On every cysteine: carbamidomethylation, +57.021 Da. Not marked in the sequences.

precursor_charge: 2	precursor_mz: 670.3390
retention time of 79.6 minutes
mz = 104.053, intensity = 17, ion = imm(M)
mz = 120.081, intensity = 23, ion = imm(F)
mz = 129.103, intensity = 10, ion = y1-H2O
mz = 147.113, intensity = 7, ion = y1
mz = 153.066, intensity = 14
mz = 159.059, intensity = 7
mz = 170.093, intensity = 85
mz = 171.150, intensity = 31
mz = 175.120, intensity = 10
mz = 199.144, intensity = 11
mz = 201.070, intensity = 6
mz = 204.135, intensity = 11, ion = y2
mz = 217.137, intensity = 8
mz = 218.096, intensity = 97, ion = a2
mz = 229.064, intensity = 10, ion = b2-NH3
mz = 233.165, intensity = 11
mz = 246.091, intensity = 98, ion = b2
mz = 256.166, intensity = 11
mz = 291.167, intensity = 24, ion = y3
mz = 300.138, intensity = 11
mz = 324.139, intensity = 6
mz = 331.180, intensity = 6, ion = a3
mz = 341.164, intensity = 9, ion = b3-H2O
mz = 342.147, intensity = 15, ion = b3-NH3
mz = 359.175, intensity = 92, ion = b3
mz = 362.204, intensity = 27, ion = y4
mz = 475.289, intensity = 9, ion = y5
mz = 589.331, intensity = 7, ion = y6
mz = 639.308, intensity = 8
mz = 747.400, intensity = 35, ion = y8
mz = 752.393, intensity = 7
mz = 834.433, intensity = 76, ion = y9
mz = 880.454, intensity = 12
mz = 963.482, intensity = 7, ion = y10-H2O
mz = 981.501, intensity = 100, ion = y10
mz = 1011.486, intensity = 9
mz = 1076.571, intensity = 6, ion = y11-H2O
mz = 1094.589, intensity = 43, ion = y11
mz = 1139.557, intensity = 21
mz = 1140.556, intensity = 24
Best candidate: NMLFSGTNIASGK
Chance of being right: 99%
Modified residues: none | Formula: C57H94N16O19S | Monoisotopic mass: 1338.6602 Da | Precursor mass error: +2.4 ppm | Source protein: Sarcoplasmic/endoplasmic reticulum calcium ATPase 3 (Atp2a3, Q64518) | Residues: 206-218 | Stretches of unproven order: N1-M2, G6-T7
Probably co-isolated: VVGAMQLYSVDR (2+), giving y1 (175.120), b2 (199.144), b3 (256.166), y5 (639.308), y6 (752.393), y7 (880.454), y10 (1139.557)

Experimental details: The sample originates from Mus musculus. Sample conditions: strain: EL4; tumor type: T cell lymphoma; extract: membrane-enriched fraction. Proteins were cut into peptides with trypsin. Instrument = Q Exactive; fragmentation = HCD.